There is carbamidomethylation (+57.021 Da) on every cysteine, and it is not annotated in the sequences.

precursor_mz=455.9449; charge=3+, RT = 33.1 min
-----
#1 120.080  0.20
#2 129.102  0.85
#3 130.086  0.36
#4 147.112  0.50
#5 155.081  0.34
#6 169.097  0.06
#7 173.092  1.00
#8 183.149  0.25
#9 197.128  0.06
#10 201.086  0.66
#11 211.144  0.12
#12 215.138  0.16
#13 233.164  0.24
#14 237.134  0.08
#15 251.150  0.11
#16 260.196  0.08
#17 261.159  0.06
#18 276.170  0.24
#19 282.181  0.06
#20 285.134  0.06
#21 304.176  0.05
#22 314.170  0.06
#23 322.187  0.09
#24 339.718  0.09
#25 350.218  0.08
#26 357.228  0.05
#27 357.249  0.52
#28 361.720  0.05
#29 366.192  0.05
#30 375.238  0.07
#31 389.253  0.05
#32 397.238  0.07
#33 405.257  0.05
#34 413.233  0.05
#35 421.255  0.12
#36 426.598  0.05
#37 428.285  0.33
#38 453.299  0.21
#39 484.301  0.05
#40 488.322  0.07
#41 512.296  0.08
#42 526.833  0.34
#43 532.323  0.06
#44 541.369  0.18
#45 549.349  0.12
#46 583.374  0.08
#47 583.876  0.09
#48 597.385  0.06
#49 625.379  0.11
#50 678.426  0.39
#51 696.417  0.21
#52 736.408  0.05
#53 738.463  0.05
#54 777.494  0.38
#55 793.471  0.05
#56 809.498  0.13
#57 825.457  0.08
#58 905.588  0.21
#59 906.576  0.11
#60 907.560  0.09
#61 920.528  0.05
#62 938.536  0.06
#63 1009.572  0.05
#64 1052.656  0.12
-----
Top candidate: AEIFKVHLAPIK, almost certain
Elemental formula: C66H108N16O15 | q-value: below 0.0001 | Source protein: ATP-dependent zinc metalloprotease FtsH (ftsH, A5FGN4) | Position in protein: 369-380 | Precursor neutral mass: 1364.813 Da | Order taken from the database: A1-E2
What each peak is:
  120.08 immonium F
  129.10 y1-H2O
  130.09 y1-NH3
  147.11 y1
  169.10 internal AP
  173.09 a2
  183.15 internal PI-CO
  201.09 b2
  211.14 internal PI
  233.16 internal IF-CO
  237.13 internal VH
  251.15 internal HL
  260.20 y2
  261.16 internal IF
  276.17 internal FK
  282.18 internal LAP
  314.17 b3
  322.19 internal HLA
  339.72 y6++
  350.22 internal VHL
  357.25 y3
  375.24 internal FKV
  389.25 y7++
  413.23 b7++
  421.26 internal VHLA
  428.29 y4
  453.30 y8++
  488.32 internal IFKV
  512.30 internal FKVH
  526.83 y9++
  541.37 y5
  583.37 y10++
  583.88 y10++ 13C
  678.43 y6
  777.49 y7
  825.46 b7
  905.59 y8
  920.53 b8-H2O
  938.54 b8
  1009.57 b9
  1052.66 y9

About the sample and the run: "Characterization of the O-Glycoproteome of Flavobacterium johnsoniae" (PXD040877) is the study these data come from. The origin of the sample is Flavobacterium johnsoniae UW101. Conditions of this sample: strain: UW101; extract: SDS-PAGE gel bands, trypsin digest. Peptides were produced with trypsin as the protease. Mass spectrometer used: Orbitrap Fusion Lumos.